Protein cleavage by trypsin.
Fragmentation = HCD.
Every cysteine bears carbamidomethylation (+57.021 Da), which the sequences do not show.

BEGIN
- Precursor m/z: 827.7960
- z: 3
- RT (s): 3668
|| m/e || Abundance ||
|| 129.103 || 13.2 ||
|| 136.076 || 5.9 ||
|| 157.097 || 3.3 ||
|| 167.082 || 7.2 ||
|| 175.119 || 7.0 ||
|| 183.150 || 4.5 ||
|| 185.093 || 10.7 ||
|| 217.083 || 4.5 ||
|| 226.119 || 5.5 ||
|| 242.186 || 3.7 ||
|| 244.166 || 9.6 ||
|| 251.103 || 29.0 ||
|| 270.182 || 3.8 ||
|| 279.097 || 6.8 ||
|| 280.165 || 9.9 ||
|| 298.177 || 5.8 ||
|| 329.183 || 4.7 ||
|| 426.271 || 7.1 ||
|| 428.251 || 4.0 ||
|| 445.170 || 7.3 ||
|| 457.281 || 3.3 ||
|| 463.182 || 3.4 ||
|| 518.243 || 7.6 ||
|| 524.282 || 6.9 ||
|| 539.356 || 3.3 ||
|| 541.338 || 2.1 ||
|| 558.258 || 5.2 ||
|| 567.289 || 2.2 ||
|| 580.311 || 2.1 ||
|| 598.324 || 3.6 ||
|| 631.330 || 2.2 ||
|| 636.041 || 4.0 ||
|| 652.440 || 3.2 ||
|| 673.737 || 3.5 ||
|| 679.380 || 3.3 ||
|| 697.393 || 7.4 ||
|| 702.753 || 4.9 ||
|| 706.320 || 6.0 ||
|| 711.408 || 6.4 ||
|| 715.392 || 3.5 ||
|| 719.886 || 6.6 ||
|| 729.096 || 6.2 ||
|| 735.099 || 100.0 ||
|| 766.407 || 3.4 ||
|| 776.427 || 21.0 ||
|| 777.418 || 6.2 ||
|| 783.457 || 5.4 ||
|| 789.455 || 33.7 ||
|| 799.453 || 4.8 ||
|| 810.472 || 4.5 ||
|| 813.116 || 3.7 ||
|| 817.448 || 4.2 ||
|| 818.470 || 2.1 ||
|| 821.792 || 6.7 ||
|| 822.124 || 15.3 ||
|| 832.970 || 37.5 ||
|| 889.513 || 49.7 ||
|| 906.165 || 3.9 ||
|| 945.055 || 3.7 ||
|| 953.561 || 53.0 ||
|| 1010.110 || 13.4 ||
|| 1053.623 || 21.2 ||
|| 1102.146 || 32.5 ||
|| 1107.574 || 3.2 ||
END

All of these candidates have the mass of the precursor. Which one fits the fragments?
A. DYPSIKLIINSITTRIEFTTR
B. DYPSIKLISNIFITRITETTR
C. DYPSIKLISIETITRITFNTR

Candidate A.

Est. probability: 99%
Peak identities:
175.119: y1
524.282: y4
766.407: y6
719.886: y12(2+)
776.427: y13(2+)
832.970: y14(2+)
889.513: y15(2+)
953.561: y16(2+)
1010.110: y17(2+)
1053.623: y18(2+)
702.753: y18(3+)
1102.146: y19(2+)
735.099: y19(3+)
279.097: b2
463.182: b4
817.448: b7
1107.574: y9-NH3
945.055: y16-NH3(2+)
445.170: b4-H2O
558.258: b5-H2O
251.103: a2
789.455: a7
821.792: p-H2O(3+)
822.124: p-NH3(3+)
157.097: internal-PS-CO
167.082: internal-PS-H2O
185.093: internal-PS
242.186: internal-IK
280.165: internal-PSI-H2O
298.177: internal-PSI
426.271: internal-PSIK
428.251: internal-IINS
539.356: internal-PSIKL
652.440: internal-PSIKLI
136.076: imm Y